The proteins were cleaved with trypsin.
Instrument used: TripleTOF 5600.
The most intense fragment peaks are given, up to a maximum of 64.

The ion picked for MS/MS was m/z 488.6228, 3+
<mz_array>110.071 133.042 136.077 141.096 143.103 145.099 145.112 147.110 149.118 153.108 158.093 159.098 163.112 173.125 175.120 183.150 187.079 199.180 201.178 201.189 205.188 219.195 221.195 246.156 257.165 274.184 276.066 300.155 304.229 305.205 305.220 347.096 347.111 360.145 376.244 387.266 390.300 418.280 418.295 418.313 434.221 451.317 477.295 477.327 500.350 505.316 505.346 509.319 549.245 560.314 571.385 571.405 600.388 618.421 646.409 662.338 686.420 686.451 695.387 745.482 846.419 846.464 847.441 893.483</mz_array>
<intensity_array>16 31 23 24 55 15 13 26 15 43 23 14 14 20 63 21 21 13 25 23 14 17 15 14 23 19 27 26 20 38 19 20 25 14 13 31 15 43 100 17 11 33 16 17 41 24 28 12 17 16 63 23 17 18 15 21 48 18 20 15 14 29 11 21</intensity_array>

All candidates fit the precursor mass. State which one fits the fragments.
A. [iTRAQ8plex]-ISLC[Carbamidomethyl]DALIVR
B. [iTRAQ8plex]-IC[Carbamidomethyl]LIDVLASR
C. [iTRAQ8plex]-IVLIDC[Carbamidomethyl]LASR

Option A.

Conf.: secure, 99%
Marked peaks: 133.042: Imm-C(cam), 158.093: y1-NH3, 175.120: y1, 257.165: y2-NH3, 274.184: y2, 300.155: int DAL, 387.266: y3, 390.300: a1, 418.295: b1, 477.327: a2, 500.350: y4, 571.385: y5, 618.421: b3, 686.420: y6, 846.464: y7, 893.483: b5